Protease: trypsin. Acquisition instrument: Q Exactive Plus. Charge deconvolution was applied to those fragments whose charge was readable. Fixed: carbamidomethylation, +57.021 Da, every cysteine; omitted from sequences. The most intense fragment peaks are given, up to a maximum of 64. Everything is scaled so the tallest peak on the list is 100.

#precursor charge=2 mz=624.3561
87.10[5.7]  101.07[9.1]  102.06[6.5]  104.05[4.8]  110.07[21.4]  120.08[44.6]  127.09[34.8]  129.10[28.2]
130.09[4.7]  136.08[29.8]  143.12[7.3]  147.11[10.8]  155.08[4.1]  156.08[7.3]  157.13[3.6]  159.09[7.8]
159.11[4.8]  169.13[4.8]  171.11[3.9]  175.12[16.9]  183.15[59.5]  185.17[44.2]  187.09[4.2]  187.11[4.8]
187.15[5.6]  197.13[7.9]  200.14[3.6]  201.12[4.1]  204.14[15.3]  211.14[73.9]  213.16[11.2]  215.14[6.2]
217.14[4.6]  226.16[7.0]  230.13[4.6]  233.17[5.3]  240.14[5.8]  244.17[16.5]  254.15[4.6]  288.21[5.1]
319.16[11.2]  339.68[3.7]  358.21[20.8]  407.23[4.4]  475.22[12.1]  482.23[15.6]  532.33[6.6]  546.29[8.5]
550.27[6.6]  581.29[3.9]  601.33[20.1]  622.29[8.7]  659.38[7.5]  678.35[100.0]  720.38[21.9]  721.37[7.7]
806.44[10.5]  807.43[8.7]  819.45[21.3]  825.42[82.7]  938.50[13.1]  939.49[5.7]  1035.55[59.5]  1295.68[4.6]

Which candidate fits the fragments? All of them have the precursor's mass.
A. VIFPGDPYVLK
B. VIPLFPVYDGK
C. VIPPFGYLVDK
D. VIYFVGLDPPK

Final answer: B, VIPLFPVYDGK.

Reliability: confident, 99%
Fragment assignments:
| m/z | ion |
|---|---|
| 120.08 | immonium F |
| 129.10 | y(1)-H2O |
| 130.09 | y(1)-NH3 |
| 136.08 | immonium Y |
| 147.11 | y(1) |
| 169.13 | internal-PV-CO |
| 183.15 | internal-IP-CO |
| 185.17 | a(2) |
| 187.11 | y(2)-NH3 |
| 197.13 | internal-PV |
| 204.14 | y(2) |
| 211.14 | internal-IP |
| 213.16 | b(2) |
| 319.16 | y(3) |
| 339.68 | y(6)²⁺ |
| 358.21 | internal-PLF |
| 475.22 | internal-PVYD |
| 482.23 | y(4) |
| 581.29 | y(5) |
| 678.35 | y(6) |
| 825.42 | y(7) |
| 938.50 | y(8) |
| 1035.55 | y(9) |